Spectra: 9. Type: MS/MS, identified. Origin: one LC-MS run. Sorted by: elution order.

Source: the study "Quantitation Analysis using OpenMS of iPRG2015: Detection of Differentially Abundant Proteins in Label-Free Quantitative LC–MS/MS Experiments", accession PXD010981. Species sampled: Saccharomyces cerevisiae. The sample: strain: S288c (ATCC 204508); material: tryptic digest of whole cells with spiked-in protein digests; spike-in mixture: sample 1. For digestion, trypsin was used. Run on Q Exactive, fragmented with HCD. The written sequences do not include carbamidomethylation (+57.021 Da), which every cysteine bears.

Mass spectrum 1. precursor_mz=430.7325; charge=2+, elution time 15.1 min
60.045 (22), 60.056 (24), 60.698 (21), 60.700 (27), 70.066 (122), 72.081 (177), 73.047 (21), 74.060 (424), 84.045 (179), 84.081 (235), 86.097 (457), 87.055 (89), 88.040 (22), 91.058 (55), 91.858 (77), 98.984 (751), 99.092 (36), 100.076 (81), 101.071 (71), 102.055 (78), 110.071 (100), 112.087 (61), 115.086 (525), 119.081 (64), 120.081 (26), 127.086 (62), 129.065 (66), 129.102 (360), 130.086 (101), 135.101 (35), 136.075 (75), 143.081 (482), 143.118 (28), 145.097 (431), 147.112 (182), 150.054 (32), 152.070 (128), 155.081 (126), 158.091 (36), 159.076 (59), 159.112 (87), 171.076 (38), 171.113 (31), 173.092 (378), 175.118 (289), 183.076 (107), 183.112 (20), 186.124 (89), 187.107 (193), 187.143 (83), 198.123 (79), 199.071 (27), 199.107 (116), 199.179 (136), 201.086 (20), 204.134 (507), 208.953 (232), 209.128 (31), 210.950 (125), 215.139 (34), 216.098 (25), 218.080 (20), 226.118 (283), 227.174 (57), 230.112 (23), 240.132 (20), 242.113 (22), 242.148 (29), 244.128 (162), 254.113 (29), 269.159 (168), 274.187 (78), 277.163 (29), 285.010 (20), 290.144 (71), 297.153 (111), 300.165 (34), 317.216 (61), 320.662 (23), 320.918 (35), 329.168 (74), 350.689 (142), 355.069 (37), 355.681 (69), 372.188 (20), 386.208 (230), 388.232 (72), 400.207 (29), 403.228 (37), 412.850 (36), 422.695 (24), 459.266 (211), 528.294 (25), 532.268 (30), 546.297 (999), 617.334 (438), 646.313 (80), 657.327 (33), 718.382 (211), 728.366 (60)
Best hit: AATASANVR
Match confidence: 0.99
Could also be: -
Marked peaks: 60.045 S immonium; 72.081 V immonium; 74.060 T immonium; 87.055 N immonium; 112.087 R-NH3 immonium; 115.086 a2; 143.081 b2; 158.091 y1-NH3; 175.118 y1; 226.118 b3-H2O; 230.112 int ASA; 244.128 b3; 274.187 y2; 297.153 b4-H2O; 300.165 y6-H2O++; 350.689 y7-H2O++; 372.188 int SANV; 386.208 y8-H2O++; 388.232 y3; 459.266 y4; 546.297 y5; 617.334 y6; 718.382 y7

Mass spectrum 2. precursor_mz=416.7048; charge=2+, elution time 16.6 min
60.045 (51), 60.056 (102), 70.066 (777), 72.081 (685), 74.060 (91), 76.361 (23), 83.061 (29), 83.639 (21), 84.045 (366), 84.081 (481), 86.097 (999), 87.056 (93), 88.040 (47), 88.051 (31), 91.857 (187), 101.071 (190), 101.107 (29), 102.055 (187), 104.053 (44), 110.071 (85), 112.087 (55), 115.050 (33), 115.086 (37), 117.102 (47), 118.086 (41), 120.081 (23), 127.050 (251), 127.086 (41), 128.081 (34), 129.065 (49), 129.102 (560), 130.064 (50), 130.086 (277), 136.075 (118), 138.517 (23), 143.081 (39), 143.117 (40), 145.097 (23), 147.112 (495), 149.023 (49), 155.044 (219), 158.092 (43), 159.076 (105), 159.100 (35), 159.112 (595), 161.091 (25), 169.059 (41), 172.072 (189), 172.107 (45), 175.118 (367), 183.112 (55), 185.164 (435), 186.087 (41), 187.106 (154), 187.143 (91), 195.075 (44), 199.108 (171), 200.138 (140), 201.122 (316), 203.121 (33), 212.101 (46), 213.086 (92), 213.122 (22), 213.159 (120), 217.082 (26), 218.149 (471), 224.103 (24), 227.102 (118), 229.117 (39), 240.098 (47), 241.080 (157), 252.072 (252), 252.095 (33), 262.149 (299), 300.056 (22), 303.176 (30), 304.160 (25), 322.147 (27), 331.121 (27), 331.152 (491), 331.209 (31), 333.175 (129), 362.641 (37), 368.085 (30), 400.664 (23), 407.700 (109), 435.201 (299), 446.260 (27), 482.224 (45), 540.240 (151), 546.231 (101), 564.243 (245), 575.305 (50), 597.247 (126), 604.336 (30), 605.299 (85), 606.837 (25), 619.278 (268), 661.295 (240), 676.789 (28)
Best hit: QEELDAK
Match confidence: 0.98
Could also be: -
Marked peaks: 84.045 E-H2O immonium; 84.081 K-NH3 immonium; 86.097 L/I immonium; 88.040 D immonium; 101.071 a1; 101.107 K immonium; 102.055 E immonium; 129.102 y1-H2O; 130.086 y1-NH3; 147.112 y1; 200.138 y2-H2O; 201.122 y2-NH3; 218.149 y2; 240.098 b2-H2O; 241.080 b2-NH3; 333.175 y3; 407.700 prec-H2O++; 446.260 y4; 482.224 b4-H2O; 575.305 y5; 597.247 b5-H2O

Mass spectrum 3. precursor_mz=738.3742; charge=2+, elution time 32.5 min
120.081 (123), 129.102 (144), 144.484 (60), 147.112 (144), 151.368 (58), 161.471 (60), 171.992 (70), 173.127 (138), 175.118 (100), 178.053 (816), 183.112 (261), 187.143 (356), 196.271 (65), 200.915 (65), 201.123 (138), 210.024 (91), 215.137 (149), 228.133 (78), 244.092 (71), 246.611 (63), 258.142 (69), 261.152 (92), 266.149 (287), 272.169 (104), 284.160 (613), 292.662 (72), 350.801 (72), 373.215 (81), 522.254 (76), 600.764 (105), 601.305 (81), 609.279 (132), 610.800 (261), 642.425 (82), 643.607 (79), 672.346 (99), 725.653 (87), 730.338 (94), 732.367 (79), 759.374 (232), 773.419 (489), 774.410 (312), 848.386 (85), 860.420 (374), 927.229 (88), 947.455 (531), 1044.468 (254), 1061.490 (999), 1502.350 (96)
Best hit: VTTINSTSANNTPR
Match confidence: 0.99
Could also be: -
Marked peaks: 173.127 a2; 175.118 y1; 183.112 b2-H2O; 187.143 int TI-CO; 201.123 b2; 215.137 int TI; 228.133 int IN; 272.169 y2; 284.160 b3-H2O; 373.215 y3; 522.254 y10-H2O++; 601.305 y5; 672.346 y6; 759.374 y7; 860.420 y8; 947.455 y9; 1044.468 y10-NH3; 1061.490 y10

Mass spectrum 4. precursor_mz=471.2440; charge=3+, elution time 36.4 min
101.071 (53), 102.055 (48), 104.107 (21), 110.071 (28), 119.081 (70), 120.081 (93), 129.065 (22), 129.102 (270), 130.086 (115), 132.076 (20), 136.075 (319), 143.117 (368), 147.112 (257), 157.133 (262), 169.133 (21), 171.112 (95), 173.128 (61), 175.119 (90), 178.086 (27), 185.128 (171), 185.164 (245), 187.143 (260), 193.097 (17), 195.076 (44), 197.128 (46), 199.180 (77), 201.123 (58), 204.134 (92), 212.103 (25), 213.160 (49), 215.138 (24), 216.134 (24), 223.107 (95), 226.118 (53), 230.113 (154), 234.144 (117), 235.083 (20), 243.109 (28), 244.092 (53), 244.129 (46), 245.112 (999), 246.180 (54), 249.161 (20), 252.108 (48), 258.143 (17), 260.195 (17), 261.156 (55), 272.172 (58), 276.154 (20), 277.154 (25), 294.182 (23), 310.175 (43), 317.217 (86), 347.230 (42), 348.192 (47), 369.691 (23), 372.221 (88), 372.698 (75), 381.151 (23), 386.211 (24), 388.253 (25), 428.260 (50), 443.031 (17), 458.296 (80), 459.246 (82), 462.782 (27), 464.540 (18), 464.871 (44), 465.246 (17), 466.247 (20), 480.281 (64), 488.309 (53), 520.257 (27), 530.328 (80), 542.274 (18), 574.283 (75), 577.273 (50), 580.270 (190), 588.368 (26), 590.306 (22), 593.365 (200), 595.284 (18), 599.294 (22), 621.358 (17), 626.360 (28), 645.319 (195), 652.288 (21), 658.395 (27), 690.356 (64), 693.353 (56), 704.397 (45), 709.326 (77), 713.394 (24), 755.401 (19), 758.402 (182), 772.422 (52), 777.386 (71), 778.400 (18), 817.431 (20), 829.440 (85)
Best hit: TINHENINEISK
Match confidence: 0.99
Could also be: -
Marked peaks: 102.055 E immonium; 110.071 H immonium; 129.102 y1-H2O; 130.086 y1-NH3; 147.112 y1; 187.143 a2; 197.128 b2-H2O; 215.138 b2; 216.134 y2-H2O; 234.144 y2; 347.230 y3; 459.246 y4-NH3; 465.246 prec-H2O+++; 466.247 b4; 542.274 y9++; 577.273 b5-H2O; 590.306 y5; 595.284 b5; 599.294 y10++; 709.326 b6; 817.431 y7

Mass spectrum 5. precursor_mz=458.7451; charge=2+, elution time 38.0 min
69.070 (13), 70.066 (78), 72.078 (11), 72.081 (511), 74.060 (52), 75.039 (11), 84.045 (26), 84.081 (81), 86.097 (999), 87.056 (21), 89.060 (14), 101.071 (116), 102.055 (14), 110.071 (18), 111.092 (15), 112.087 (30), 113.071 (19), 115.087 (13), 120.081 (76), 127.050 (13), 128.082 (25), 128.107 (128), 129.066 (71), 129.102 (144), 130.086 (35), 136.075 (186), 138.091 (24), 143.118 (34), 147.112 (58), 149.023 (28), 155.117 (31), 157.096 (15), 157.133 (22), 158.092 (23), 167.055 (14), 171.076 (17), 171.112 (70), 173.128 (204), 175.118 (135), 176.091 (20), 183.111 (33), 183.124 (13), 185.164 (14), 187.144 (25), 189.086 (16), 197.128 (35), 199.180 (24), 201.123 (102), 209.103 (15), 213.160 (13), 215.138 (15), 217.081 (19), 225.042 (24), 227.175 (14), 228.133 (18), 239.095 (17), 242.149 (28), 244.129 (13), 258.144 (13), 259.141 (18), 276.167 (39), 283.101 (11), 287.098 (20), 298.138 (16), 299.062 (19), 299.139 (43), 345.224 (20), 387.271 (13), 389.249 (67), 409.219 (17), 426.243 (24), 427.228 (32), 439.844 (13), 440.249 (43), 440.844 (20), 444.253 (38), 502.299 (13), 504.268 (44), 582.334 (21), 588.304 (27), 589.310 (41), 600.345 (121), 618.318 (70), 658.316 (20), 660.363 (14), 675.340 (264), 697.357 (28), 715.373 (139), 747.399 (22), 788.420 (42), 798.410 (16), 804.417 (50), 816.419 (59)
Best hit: GALGNDLTR
Match confidence: 0.99
Could also be: -
Marked peaks: 74.060 T immonium; 86.097 L/I immonium; 87.056 N immonium; 101.071 a2; 112.087 R-NH3 immonium; 129.066 b2; 158.092 y1-NH3; 175.118 y1; 242.149 b3; 244.129 y4-NH3++; 259.141 y2-NH3; 276.167 y2; 287.098 int GND; 389.249 y3; 618.318 y5; 658.316 y6-NH3; 675.340 y6; 788.420 y7

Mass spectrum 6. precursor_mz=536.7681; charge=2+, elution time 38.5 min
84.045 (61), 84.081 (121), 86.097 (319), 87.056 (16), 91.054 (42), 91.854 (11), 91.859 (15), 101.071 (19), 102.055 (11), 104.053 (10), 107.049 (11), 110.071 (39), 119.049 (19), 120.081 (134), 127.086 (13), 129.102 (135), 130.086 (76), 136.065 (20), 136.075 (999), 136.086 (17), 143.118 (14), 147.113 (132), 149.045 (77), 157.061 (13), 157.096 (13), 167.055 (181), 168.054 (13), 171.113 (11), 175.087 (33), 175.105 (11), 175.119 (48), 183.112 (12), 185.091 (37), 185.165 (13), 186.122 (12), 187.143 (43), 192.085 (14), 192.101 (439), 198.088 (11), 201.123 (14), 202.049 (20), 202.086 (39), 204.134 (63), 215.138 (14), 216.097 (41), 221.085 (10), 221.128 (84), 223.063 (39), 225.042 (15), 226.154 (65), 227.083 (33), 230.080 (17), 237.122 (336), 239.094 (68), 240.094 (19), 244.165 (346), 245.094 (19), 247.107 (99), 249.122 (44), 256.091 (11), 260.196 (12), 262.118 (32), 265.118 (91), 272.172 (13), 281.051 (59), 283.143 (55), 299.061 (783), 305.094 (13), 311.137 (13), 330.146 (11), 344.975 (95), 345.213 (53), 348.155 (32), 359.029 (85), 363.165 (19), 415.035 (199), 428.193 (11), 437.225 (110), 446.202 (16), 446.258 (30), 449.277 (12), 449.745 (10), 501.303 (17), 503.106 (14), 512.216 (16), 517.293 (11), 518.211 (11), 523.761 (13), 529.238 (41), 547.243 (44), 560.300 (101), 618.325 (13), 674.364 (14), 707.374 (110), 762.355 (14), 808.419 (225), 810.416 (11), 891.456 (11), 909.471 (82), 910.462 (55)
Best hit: YTTFNTTPK
Match confidence: 0.99
Could also be: -
Marked peaks: 84.081 K-NH3 immonium; 87.056 N immonium; 120.081 F immonium; 129.102 y1-H2O; 130.086 y1-NH3; 136.075 Y immonium; 147.113 y1; 226.154 y2-H2O; 237.122 a2; 244.165 y2; 247.107 b2-H2O; 265.118 b2; 345.213 y3; 348.155 b3-H2O; 363.165 int TFN; 446.258 y4; 560.300 y5; 707.374 y6; 808.419 y7; 891.456 y8-H2O; 909.471 y8

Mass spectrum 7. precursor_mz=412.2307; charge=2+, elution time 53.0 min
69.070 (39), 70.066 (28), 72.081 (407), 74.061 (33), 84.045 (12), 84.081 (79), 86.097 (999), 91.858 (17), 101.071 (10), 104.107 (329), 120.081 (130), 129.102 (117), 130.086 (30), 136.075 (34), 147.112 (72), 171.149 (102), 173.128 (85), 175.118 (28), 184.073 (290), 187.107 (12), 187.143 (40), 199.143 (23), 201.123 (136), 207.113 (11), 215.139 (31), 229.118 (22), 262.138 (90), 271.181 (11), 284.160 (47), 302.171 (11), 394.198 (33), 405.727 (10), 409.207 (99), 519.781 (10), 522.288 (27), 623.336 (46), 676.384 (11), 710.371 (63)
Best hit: ISTIFDK
Match confidence: 0.99
Could also be: -
Marked peaks: 74.061 T immonium; 84.081 K-NH3 immonium; 86.097 L/I immonium; 120.081 F immonium; 129.102 y1-H2O; 130.086 y1-NH3; 147.112 y1; 173.128 a2; 187.143 int TI-CO; 201.123 b2; 215.139 int TI; 262.138 y2; 284.160 b3-H2O; 302.171 b3; 409.207 y3; 522.288 y4; 623.336 y5; 710.371 y6

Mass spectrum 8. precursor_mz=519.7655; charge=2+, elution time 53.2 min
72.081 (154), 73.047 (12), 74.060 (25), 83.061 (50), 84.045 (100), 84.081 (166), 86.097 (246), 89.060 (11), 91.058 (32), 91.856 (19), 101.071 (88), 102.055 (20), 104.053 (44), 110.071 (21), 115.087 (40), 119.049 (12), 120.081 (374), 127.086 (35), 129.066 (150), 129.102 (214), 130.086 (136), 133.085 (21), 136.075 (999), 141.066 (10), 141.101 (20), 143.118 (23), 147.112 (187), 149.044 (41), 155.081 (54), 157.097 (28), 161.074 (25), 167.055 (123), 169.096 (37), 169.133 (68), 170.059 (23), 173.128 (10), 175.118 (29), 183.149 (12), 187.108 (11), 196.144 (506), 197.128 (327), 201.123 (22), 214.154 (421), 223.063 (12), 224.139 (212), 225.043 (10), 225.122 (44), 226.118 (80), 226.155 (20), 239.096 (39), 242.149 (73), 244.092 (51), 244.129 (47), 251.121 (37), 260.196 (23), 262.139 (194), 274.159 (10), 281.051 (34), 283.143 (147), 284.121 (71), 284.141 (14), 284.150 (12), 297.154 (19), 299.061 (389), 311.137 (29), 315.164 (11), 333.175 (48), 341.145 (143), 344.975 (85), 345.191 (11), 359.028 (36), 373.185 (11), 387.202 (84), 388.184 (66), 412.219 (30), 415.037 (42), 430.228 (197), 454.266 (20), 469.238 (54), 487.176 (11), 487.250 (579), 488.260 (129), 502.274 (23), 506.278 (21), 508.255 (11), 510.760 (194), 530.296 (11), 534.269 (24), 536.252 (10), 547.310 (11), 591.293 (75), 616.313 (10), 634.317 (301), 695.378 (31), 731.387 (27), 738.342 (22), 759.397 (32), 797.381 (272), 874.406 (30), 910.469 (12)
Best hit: QIYFGPADK
Match confidence: 0.99
Could also be: -
Marked peaks: 84.045 Q-NH3 immonium; 84.081 K-NH3 immonium; 86.097 L/I immonium; 101.071 a1; 120.081 F immonium; 127.086 int GP-CO; 129.102 y1-H2O; 130.086 y1-NH3; 136.075 Y immonium; 141.101 int PA-CO; 147.112 y1; 155.081 int GP; 169.096 int PA; 214.154 a2; 224.139 b2-H2O; 225.122 b2-NH3; 226.118 int GPA; 242.149 b2; 244.129 y5++; 262.139 y2; 283.143 int YF-CO; 284.121 int PAD; 311.137 int YF; 315.164 y3-H2O; 333.175 y3; 341.145 int GPAD; 373.185 int FGPA; 387.202 b3-H2O; 388.184 b3-NH3; 412.219 y4-H2O; 430.228 y4; 469.238 y5-H2O; 487.250 y5; 510.760 prec-H2O++; 534.269 b4-H2O; 591.293 b5-H2O; 616.313 y6-H2O; 634.317 y6; 797.381 y7; 874.406 b8-H2O; 910.469 y8

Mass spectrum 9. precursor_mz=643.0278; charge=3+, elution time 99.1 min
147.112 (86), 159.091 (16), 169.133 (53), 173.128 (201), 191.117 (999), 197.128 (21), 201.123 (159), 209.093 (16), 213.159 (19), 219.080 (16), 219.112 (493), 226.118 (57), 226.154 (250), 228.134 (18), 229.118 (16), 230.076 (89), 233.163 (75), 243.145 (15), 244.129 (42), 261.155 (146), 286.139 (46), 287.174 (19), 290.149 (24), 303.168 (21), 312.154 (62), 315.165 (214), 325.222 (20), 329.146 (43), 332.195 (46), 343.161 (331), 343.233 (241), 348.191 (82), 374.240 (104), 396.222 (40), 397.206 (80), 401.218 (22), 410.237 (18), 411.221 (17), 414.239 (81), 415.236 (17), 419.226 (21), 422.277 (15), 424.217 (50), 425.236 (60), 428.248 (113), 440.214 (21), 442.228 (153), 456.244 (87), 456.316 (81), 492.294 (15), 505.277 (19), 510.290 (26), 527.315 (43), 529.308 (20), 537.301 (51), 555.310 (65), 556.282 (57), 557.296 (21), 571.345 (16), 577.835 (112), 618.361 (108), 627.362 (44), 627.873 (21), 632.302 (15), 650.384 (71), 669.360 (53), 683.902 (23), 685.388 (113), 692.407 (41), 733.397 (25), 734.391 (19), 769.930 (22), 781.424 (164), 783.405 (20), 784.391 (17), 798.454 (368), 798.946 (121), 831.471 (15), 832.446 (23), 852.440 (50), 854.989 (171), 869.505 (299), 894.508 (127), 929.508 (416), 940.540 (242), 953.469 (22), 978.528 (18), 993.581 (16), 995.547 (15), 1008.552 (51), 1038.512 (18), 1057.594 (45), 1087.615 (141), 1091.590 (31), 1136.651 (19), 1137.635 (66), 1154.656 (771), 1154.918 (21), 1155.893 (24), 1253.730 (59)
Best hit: AFLGGDIVPKPVDLMLNK
Match confidence: 0.99
Could also be: -
Marked peaks: 147.112 y1; 169.133 int VP-CO; 191.117 a2; 197.128 int VP; 201.123 int DI-CO; 213.159 int IV; 219.112 b2; 226.154 int PK; 228.134 int LN; 229.118 int DI; 230.076 int GGD; 243.145 y2-H2O; 244.129 y2-NH3; 261.155 y2; 286.139 int GDI; 312.154 int PVD; 325.222 int VPK; 332.195 b3; 343.161 int LGGD; 374.240 y3; 422.277 int VPKP; 425.236 int DIVP; 505.277 y4; 529.308 y9++; 537.301 int PKPVD; 577.835 y10++; 618.361 y5; 627.362 y11++; 650.384 int PKPVDL; 669.360 int PVDLML; 683.902 y12++; 733.397 y6; 769.930 y14++; 798.454 y15++; 832.446 y7; 854.989 y16++; 929.508 y8; 1057.594 y9; 1136.651 y10-H2O; 1137.635 y10-NH3; 1154.656 y10; 1253.730 y11